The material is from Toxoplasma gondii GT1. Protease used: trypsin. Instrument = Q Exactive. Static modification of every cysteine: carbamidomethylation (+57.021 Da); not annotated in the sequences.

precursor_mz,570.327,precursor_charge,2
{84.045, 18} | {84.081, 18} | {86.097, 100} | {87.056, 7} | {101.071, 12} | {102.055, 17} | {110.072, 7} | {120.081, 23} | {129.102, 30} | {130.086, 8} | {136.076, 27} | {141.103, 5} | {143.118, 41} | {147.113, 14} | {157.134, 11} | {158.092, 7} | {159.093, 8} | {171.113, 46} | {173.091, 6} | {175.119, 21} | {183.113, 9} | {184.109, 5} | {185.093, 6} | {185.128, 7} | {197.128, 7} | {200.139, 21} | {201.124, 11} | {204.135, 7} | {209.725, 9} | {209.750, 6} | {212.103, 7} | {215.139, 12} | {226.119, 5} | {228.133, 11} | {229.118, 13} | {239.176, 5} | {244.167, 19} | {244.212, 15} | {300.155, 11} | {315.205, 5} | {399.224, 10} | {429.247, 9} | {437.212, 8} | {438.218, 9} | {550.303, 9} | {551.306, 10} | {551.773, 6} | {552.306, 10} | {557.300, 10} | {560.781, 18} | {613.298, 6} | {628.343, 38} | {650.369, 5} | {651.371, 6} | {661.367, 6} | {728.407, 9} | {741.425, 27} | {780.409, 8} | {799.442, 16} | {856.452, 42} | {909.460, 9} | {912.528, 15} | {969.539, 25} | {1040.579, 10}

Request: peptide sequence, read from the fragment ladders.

Charge 2+ and m/z 570.327 put the neutral mass of the precursor at 1138.639 Da.

Take water plus a proton (19.018) as the start and read the y series from the C-terminus:
y1 147.113: +128.095 = K
y2 244.167: +97.054 = P
y3 315.205: +71.038 = A
y4 429.247: +114.042 = N
y5 557.300: +128.053 = Q
y6 628.343: +71.043 = A
y7 741.425: +113.082 = L/I
y8 856.452: +115.027 = D
y9 969.539: +113.087 = L/I
y10 1040.579: +71.040 = A
Delta (MH+ - last y): 99.07 = V

b series, reading in from the N-terminus, initial value a proton (1.007):
b2 171.113: +170.106 = a mass that would fit A + V, or G + L/I
b4 399.224: +228.111 = a mass that would fit D + L/I, or E + V, or M + P

VALDLAQNAPK, calculated mass 1138.635 Da, is the peptide that was matched. These steps cannot tell L from I.

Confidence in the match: 0.99
Assignments:
y1	147.113
y2	244.167
y3	315.205
y4	429.247
y5	557.300
y6	628.343
y7	741.425
y8	856.452
y9	969.539
y10	1040.579
b2	171.113
b4	399.224
y1-H2O	129.102
y1-NH3	130.086
a2	143.118
int(AL-CO)	157.134
int(AL)	185.128
int(LD-CO)	201.124
int(LD)	229.118
int(ALD)	300.155
Imm-Q-NH3	84.045
Imm-K-NH3	84.081
Imm-L/I	86.097
Imm-N	87.056
Imm-Q	101.071